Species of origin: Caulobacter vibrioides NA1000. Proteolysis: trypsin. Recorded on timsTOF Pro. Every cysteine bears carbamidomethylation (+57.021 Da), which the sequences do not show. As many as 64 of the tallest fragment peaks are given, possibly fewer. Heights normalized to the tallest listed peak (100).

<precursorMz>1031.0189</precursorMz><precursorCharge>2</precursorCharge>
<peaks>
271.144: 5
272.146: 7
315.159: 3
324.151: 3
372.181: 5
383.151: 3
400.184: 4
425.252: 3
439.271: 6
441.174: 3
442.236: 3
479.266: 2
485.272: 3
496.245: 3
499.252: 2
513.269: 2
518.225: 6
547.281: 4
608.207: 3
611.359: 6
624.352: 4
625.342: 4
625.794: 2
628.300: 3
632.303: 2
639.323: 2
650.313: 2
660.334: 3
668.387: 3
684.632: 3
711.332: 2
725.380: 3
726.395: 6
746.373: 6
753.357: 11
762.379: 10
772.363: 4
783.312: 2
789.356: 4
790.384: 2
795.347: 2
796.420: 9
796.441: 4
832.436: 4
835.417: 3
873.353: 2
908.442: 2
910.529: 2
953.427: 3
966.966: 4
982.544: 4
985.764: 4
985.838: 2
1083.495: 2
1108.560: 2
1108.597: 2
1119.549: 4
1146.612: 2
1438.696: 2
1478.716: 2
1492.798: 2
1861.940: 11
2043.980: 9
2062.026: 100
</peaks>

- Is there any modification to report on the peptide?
  No, nothing to report.

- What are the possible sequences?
  AQAELGGYYQALATGEYKK
P(correct): 99%
Alternative assignments: none

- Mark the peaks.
  1861.940 y17; 762.379 a8; 796.420 y7; 746.373 y13 2+; 271.144 b3; 772.363 b8-H2O; 400.184 b4; 485.272 a5; 383.151 b4-NH3; 496.245 b5-NH3; 725.380 y6; 953.427 b9; 513.269 b5; 790.384 b8; 1108.597 y10

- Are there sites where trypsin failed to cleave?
  1, after K18.

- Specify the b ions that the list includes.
  b3, b4, b5, b8 and b9.

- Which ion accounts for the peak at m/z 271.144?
  The signal at m/z 271.144 is annotated b3: the first 3 residues (AQA), charge 1+.

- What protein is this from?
  ABC transporter substrate-binding protein (CCNA_02716, A0A0H3CCW7), residues 44 to 62.